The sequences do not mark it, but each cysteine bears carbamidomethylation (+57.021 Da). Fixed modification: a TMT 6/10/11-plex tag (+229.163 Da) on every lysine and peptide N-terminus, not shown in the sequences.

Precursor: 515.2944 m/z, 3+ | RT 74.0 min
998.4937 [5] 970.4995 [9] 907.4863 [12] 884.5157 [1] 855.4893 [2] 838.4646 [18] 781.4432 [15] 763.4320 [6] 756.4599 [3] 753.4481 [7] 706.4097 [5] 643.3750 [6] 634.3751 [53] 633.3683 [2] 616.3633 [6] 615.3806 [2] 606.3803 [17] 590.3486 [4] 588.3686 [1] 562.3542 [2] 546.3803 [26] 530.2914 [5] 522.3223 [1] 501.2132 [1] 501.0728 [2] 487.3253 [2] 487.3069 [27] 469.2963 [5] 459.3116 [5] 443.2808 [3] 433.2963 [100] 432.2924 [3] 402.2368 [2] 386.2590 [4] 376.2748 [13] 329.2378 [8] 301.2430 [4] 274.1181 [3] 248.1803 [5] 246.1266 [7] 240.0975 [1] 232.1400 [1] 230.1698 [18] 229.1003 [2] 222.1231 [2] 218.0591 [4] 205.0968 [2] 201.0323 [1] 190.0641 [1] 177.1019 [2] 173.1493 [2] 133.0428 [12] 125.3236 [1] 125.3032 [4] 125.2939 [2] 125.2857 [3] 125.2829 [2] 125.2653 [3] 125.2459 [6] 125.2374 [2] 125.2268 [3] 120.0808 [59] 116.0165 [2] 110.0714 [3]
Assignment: VGTFFGCIGK
Posterior probability: 0.99
Elemental formula: C66[13C]8H116N14[15N]2O17S; Bond coverage: 9 of 9; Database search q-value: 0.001; Protein match: adenosine kinase (ADK, A0A8C5FRT5); Species: Gadus morhua; Neutral mass: 1542.861 Da
Fragment matches:
376.2748: y1
433.2963: y2
546.3803: y3
706.4097: y4
763.4320: y5
329.2378: b1
386.2590: b2
487.3069: b3
634.3751: b4
781.4432: b5
838.4646: b6
998.4937: b7
469.2963: b3-H2O
616.3633: b4-H2O
301.2430: a1
459.3116: a3
606.3803: a4
753.4481: a5
970.4995: a7
177.1019: int. FG-CO
190.0641: int. GC-CO
205.0968: int. FG
218.0591: int. GC
120.0808: F immonium
133.0428: C(cam) immonium
230.1698: whole tag

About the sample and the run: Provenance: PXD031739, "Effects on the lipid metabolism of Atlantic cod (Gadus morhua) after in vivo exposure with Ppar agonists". organism=Gadus morhua. Liver lysed in urea, trypsin digested, TMT 10-plex labelled, high-pH reversed-phase fractionated into 8 fractions, 2-hour nano-LC gradient, Q Exactive HF. Conditions of this sample: material: liver. Digested with trypsin. Note that fragmentation was by HCD.